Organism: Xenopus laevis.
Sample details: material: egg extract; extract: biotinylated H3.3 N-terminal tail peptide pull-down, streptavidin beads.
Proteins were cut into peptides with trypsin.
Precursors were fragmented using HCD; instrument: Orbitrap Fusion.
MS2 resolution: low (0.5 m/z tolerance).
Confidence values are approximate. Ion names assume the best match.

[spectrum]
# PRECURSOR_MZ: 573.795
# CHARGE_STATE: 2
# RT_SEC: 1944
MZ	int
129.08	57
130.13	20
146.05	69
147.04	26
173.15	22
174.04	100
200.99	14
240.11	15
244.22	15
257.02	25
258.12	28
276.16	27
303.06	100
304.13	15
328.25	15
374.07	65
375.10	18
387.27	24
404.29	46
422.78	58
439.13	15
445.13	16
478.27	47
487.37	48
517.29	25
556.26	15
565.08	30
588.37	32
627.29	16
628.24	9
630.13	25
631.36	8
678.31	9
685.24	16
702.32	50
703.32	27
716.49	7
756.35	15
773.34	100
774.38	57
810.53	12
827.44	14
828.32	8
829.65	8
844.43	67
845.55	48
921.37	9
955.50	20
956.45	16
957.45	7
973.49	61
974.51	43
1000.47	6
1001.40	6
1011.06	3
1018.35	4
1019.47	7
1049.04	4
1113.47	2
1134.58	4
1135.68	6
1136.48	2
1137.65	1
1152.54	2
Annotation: {"147.04": "y1", "276.16": "y2", "404.29": "y3", "517.29": "y4", "588.37": "y5", "702.32": "y6", "773.34": "y7", "844.43": "y8", "422.78": "y8++", "973.49": "y9", "487.37": "y9++", "174.04": "b1", "303.06": "b2", "374.07": "b3", "445.13": "b4", "630.13": "b6", "1000.47": "b9", "129.08": "y1-H2O", "258.12": "y2-H2O", "756.35": "y7-NH3", "827.44": "y8-NH3", "955.50": "y9-H2O", "146.05": "a1", "387.27": "y7++ or y3-NH3", "565.08": "precursor-H2O++", "375.10": "b3 M+1", "703.32": "y6 M+1", "774.38": "y7 M+1", "828.32": "y8-NH3 M+1", "974.51": "y9 M+1"}
First choice: [Acetyl]-MEAANALKEK
Confidence: 0.99
Modifications: acetylation on the N-terminus
Elemental formula: C48H83N13O17S
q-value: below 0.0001
Neutral mass: 1145.575 Da
Order taken from the database: none